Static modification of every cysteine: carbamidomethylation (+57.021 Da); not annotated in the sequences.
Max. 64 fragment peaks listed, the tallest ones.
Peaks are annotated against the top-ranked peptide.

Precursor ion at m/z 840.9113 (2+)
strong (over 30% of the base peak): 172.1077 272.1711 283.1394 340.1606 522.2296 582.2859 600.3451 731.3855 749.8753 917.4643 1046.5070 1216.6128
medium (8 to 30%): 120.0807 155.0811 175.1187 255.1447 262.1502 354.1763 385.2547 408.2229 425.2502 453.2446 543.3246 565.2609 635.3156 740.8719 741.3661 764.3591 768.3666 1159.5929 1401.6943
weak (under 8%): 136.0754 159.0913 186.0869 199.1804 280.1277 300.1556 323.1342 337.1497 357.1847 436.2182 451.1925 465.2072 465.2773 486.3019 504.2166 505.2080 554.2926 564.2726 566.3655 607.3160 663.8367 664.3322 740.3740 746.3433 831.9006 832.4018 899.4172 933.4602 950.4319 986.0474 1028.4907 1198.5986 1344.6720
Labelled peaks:
ion	m/z
y8	917.46
y9	1046.51
y6	600.35
y11	1216.61
y7	731.39
b6	522.23
y10	1159.59
y5	543.32
a2	155.08
b7	635.32
b8	764.36
y13	1401.69
b5	465.21
b9	950.43
y9-18	1028.49
b3	280.13
b8-18	746.34
y11-18	1198.60
precursor-17^2	832.40
b6-18	504.22
internal GQ	186.09
b6-17	505.21
imm W	159.09
precursor-18^2	831.90
y12	1344.67
internal GLE	300.16
b4	337.15
Shortlist:
#1 [Gln->pyro-Glu]-QAPGQGLEWMGIINPS, 0.90
Modified residues: cyclisation to pyroglutamate on the N-terminus | Molecular formula: C75H113N19O23S | Theoretical neutral mass: 1679.7977 Da | Explained intensity: 48% | Backbone bonds with an ion: 9 of 15 | Species: Homo sapiens | Stretches of unproven order: Q1-P3, I12-S16

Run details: The material is from Homo sapiens. Conditions of this sample: material: serum antibodies; extract: desmoglein affinity-purified (bound) fraction; method: LC-MS/MS, Q Exactive Plus. MS2 fragmentation method: HCD.